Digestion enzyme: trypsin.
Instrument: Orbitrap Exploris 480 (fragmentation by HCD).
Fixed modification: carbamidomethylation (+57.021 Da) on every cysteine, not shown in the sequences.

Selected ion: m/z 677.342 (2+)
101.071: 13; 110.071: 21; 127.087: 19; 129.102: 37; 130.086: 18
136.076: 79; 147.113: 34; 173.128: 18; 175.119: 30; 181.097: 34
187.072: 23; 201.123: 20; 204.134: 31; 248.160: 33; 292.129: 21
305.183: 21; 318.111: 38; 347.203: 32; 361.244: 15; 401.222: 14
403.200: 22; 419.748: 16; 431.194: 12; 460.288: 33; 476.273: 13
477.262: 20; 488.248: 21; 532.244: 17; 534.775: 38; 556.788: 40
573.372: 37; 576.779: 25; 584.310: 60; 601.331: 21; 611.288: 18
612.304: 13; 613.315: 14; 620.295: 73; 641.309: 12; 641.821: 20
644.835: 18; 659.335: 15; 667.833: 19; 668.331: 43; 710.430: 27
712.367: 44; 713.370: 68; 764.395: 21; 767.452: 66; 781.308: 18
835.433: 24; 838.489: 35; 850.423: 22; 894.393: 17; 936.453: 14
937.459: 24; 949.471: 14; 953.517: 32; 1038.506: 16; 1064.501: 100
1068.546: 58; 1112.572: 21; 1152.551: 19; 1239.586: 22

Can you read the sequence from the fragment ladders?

The 2+ precursor ion, m/z 677.342, has neutral mass 1352.669 Da.

y ions: C-terminus first, starting mass water plus a proton (19.018):
y1 175.119: +156.101 = R
y3 347.203: +172.084 = a gap (could be A + T, in either order)
y4 460.288: +113.085 = L/I
y5 573.372: +113.084 = L/I
y6 710.430: +137.058 = H
y7 767.452: +57.022 = G
y8 838.489: +71.037 = A
y9 953.517: +115.028 = D
y10 1068.546: +115.029 = D
Between the last y ion and the whole peptide (MH+): 285.13 = a gap (could be E + R, or V + W, in either order)

b ladder (N-terminus first), start = proton (1.007):
b? 187.072: +186.065 = a gap (could be W, or A + D, or E + G, in either order)
b? 781.308: +594.236 = residues not identified by this step
b? 894.393: +113.085 = L/I

From b 187.072, y 1068.546 and the neutral mass: 99.07 = V

So far the sequence reads <186.065>VDDAGHLL<172.084>R, with masses in place of the unread parts. Any L could be I.

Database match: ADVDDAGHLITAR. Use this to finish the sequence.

186.065: AD, 186.064 by calculation
172.084: TA, 172.085 by calculation
Peptide mass: 1352.668 Da (calculated).

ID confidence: 0.99
Fragment assignments: [(110.071, "imm. H"), (175.119, "y1"), (187.072, "b2"), (347.203, "y3"), (419.748, "y8²⁺"), (460.288, "y4"), (477.262, "y9²⁺"), (534.775, "y10²⁺"), (573.372, "y5"), (584.310, "y11²⁺"), (641.821, "y12²⁺"), (668.331, "parent-H2O²⁺"), (710.430, "y6"), (767.452, "y7"), (781.308, "b8"), (838.489, "y8"), (894.393, "b9"), (953.517, "y9"), (1068.546, "y10")]